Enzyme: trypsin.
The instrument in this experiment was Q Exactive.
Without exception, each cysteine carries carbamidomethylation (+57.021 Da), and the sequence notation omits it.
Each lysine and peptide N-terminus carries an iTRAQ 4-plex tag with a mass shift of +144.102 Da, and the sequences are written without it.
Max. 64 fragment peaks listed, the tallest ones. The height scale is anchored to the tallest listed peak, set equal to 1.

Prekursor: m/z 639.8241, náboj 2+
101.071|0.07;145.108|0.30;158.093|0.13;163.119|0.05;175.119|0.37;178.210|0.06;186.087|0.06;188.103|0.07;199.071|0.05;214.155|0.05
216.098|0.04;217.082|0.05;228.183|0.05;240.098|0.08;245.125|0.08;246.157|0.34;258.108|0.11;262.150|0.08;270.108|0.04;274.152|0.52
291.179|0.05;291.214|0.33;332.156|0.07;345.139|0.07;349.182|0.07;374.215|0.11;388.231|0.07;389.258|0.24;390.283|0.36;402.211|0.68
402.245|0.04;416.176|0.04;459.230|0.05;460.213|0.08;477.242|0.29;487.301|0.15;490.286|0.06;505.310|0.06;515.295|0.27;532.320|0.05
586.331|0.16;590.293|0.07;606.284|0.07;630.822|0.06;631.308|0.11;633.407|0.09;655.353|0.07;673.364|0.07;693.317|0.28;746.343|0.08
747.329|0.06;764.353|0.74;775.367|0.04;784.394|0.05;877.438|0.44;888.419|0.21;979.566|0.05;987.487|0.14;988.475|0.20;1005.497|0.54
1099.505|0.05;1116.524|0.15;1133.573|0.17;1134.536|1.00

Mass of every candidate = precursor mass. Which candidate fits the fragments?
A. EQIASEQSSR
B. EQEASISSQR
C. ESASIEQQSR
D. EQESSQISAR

Answer A: EQIASEQSSR. How many b and y ions does each candidate match? 14 for A, 6 for B, 4 for C and 6 for D.

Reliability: very strong, 99%
Peak assignments: 101.07: immonium Q | 145.11: tag ion | 158.09: y1-NH3 | 175.12: y1 | 188.10: QS-CO internal | 199.07: SE-H2O internal | 216.10: QS internal | 217.08: SE internal | 240.10: EQ-H2O internal | 245.13: y2-NH3 | 246.16: a1 | 258.11: EQ internal | 262.15: y2 | 274.15: b1 | 332.16: y3-NH3 | 345.14: SEQ internal | 349.18: y3 | 374.22: a2 | 402.21: b2 | 416.18: ASEQ internal | 459.23: y4-H2O | 460.21: y4-NH3 | 477.24: y4 | 487.30: a3 | 515.30: b3 | 586.33: b4 | 606.28: y5 | 630.82: precursor-H2O++ | 631.31: precursor-NH3++ | 655.35: b5-H2O | 673.36: b5 | 693.32: y6 | 746.34: y7-H2O | 747.33: y7-NH3 | 764.35: y7 | 784.39: b6-H2O | 877.44: y8 | 987.49: y9-H2O | 988.48: y9-NH3 | 1005.50: y9